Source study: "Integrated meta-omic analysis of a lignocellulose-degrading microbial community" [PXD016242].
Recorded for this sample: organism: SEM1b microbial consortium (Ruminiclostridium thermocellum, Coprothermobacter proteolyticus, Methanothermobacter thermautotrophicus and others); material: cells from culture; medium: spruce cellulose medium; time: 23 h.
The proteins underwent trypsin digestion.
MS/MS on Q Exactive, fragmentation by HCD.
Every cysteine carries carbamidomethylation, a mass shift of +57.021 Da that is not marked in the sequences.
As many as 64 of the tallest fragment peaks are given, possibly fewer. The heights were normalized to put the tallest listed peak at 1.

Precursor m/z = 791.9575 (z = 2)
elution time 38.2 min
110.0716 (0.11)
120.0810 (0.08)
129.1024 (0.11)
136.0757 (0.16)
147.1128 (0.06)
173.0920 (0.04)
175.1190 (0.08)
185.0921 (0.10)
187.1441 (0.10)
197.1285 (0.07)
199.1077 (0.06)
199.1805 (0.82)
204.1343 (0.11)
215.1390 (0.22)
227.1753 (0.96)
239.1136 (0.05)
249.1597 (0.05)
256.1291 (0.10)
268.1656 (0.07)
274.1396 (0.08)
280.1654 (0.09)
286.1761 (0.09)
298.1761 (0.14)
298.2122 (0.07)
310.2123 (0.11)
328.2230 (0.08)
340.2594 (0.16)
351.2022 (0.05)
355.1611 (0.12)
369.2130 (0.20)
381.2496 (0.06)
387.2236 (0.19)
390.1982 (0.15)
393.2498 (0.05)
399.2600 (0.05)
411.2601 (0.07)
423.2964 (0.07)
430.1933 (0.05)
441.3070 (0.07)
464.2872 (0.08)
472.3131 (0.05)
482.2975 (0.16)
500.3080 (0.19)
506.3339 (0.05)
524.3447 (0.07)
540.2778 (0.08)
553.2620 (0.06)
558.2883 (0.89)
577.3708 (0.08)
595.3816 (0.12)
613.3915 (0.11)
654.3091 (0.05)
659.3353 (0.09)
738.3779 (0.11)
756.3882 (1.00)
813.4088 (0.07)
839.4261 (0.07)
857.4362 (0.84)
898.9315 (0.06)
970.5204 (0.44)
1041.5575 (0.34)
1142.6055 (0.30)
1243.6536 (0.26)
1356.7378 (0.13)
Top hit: LILTTAITPTPAGEGK
How sure: firm, 99%
Mods: none; Calculated monoisotopic mass: 1581.8978 Da; Cleavages seen: 12 of 15; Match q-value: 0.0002; Source protein: Formate--tetrahydrofolate ligase (fhs2, F4LTH5); Species: Tepidanaerobacter acetatoxydans
Peak assignments:
147.1128: y1
204.1343: y2
390.1982: y4
558.2883: y6
659.3353: y7
756.3882: y8
857.4362: y9
970.5204: y10
1041.5575: y11
1142.6055: y12
1243.6536: y13
1356.7378: y14
227.1753: b2
340.2594: b3
441.3070: b4
613.3915: b6
129.1024: y1-H2O
540.2778: y6-H2O
738.3779: y8-H2O
839.4261: y9-H2O
423.2964: b4-H2O
524.3447: b5-H2O
595.3816: b6-H2O
199.1805: a2
173.0920: internal TA
187.1441: internal LT-CO
197.1285: internal LT-H2O
199.1077: internal TP
215.1390: internal LT
256.1291: internal TTA-H2O
268.1656: internal TAI-H2O
274.1396: internal TTA
286.1761: internal TAI
310.2123: internal ILT-H2O
328.2230: internal ILT
355.1611: internal PAGE
387.2236: internal LTTA
553.2620: internal PTPAGE